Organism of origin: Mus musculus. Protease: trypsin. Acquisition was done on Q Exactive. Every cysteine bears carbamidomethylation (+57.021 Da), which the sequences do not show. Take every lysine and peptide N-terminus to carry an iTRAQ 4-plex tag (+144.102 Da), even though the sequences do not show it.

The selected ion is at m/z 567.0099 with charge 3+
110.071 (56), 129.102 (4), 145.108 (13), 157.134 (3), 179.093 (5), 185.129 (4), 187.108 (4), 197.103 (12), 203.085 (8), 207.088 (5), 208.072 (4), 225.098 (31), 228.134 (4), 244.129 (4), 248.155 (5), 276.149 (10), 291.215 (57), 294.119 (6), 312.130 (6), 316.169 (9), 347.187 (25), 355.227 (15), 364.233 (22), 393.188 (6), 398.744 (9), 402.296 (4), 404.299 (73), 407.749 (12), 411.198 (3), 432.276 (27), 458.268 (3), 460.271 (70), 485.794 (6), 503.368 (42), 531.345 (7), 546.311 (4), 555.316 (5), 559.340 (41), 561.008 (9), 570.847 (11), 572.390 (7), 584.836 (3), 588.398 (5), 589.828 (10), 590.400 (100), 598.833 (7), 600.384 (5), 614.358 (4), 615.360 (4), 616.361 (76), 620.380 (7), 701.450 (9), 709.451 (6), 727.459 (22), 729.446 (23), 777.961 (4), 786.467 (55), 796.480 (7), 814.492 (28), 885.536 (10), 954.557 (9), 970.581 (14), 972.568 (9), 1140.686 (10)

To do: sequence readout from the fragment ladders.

For the precursor at m/z 567.0099 in charge state 3+, the neutral mass is 1698.008 Da.

Stepping through the y ions from the C-terminus, beginning from water plus a proton (19.018):
y1 291.215: +272.197 = K(+144.10)
y2 404.299: +113.084 = L/I
y3 503.368: +99.069 = V
y4 590.400: +87.032 = S
y5 727.459: +137.059 = H
y6 814.492: +87.033 = S
y 970.581: +156.089 = a mass that would fit R, or G + V
y 1140.686: +170.105 = a mass that would fit A + V, or G + L/I
What remains between the final y ion and the whole peptide (MH+)? 558.33 = a gap (residues unknown)

b series (read from the N-terminus; start 1.007, a proton):
b1 276.149: +275.142 = M with the terminal +144.10
b2 347.187: +71.038 = A
b3 460.271: +113.084 = L/I
b4 559.340: +99.069 = V
b5 616.361: +57.021 = G
b6 729.446: +113.085 = L/I
b7 786.467: +57.021 = G
b8 885.536: +99.069 = V
b9 972.568: +87.032 = S

Peptide matched to the spectrum: MALVGLGVSHSVLK, computed mass 1698.011 Da. The steps do not tell L from I, so the letters chosen there are not shown by the ladders.

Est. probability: 99%
Explained peaks: y1 at 291.215, y2 at 404.299, y3 at 503.368, y4 at 590.400, y5 at 727.459, y5^2 at 364.233, y6 at 814.492, y6^2 at 407.749, y8 at 970.581, y8^2 at 485.794, y10 at 1140.686, y10^2 at 570.847, y11^2 at 620.380, b1 at 276.149, b2 at 347.187, b3 at 460.271, b4 at 559.340, b5 at 616.361, b6 at 729.446, b7 at 786.467, b8 at 885.536, b9 at 972.568, b10^2 at 555.316, b11^2 at 598.833, y4-H2O at 572.390, y5-H2O at 709.451, y5-H2O^2 at 355.227, y6-H2O at 796.480, y6-H2O^2 at 398.744, b9-H2O at 954.557, b10-H2O^2 at 546.311, b11-H2O^2 at 589.828, a1 at 248.155, a3 at 432.276, a4 at 531.345, a6 at 701.450, precursor-H2O^3 at 561.008, internal AL-CO at 157.134, internal AL at 185.129, internal VS at 187.108, internal SH-CO at 197.103, internal SH-H2O at 207.088, internal SH at 225.098, internal GLG at 228.134, internal GVS at 244.129, internal SHS-H2O at 294.119, internal SHS at 312.130, internal VSHS at 411.198, Imm-H at 110.071, tag ion at 145.108